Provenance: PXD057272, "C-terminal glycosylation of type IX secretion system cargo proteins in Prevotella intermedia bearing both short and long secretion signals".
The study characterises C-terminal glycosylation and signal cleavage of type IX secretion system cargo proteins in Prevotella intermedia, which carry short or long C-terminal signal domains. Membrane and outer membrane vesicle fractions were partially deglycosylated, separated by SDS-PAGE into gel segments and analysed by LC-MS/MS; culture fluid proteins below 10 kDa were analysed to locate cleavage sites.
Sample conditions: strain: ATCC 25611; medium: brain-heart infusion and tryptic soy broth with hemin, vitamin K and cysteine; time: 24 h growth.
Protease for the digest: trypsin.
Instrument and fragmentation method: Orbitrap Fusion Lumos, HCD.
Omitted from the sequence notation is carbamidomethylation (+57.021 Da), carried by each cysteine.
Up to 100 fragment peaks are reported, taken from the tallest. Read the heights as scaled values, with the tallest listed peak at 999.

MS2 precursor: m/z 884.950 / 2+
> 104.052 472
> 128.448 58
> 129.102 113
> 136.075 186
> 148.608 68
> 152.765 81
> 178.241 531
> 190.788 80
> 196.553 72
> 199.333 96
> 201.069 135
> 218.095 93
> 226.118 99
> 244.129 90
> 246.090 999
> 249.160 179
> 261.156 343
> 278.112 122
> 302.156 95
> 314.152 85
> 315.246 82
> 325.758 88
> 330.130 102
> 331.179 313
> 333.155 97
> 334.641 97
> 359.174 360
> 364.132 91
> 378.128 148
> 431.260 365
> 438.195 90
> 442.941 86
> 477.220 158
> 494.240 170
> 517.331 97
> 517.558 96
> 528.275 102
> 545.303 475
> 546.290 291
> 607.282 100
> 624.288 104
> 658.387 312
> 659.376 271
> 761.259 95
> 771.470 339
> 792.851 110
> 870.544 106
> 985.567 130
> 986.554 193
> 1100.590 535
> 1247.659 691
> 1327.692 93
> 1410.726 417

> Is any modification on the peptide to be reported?
None.

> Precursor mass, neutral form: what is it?
Mass (neutral) 1767.885 Da, computed as (m/z − 1.00728) × 2.

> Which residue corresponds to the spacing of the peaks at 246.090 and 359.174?
It works out to 113.084, which fits leucine or isoleucine (L/I) (residue mass 113.084).

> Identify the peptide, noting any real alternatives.
- GGMLYFDDVLINGLNK (secure, 99%)

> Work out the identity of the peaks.
246.090 → b3
1247.659 → y11
1100.590 → y10
545.303 → y5
104.052 → immonium M
1410.726 → y12
431.260 → y4
359.174 → b4
261.156 → y2
771.470 → y7
331.179 → a4
658.387 → y6
136.075 → immonium Y
378.128 → int(FDD)
985.567 → y9
129.102 → y1-18
870.544 → y8
330.130 → int(DDV)
528.275 → y5-17
218.095 → a3
244.129 → y2-17

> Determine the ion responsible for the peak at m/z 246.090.
Peak m/z 246.090 -> b3: the first 3 residues (GGM), charge 1+.

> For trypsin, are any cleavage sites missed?
There are none.

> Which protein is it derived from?
Uncharacterized protein (CTM46_02930, A0A2D3LIU5), residues 761 to 776; number of other genes with the same peptide: 4.